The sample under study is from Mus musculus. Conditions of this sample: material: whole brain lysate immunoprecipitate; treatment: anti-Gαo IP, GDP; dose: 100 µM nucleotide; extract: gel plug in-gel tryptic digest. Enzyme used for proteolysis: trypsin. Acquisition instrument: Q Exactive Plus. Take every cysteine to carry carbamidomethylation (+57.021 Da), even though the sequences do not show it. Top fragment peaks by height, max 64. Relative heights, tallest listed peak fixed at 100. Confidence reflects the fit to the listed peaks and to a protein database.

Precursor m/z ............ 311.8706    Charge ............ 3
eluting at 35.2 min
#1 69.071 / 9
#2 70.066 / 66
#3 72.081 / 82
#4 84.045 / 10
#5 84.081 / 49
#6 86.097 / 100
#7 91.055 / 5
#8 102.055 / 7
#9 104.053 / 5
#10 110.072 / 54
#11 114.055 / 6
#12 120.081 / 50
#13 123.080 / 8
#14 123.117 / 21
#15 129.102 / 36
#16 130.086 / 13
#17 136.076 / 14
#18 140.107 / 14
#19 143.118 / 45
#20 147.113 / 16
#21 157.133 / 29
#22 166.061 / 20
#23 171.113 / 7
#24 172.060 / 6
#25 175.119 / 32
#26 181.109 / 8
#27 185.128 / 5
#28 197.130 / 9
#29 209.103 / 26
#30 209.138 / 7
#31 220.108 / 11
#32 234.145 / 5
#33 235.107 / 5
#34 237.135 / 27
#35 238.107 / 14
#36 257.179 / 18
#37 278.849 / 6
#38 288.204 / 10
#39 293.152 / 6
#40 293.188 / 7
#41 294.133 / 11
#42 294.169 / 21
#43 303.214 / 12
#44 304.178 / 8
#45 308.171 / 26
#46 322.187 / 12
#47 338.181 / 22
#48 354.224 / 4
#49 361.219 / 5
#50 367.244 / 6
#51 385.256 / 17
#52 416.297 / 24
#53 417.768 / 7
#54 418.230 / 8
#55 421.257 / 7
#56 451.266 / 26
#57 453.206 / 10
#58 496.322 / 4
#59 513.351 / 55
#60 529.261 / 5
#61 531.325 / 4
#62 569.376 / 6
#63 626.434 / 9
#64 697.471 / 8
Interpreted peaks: 70.07 -> immonium P, 72.08 -> immonium V, 84.08 -> immonium K-NH3, 86.10 -> immonium L/I, 110.07 -> immonium H, 129.10 -> y1-H2O+, 130.09 -> y1-NH3+, 143.12 -> VA-CO internal, 147.11 -> y1+, 157.13 -> AL-CO internal, 171.11 -> VA internal, 185.13 -> AL internal, 209.14 -> a2+, 237.14 -> b2+, 257.18 -> y4++, 303.21 -> y2+, 308.17 -> b3+, 367.24 -> PLR internal, 416.30 -> y3+, 421.26 -> b4+, 496.32 -> y4-NH3+, 513.35 -> y4+, 626.43 -> y5+, 697.47 -> y6+
Plausible peptides:
1. HVALPLRK - about even
2. HVAPLLRK - less likely
The peaks leave doubt about the order of one residue pair.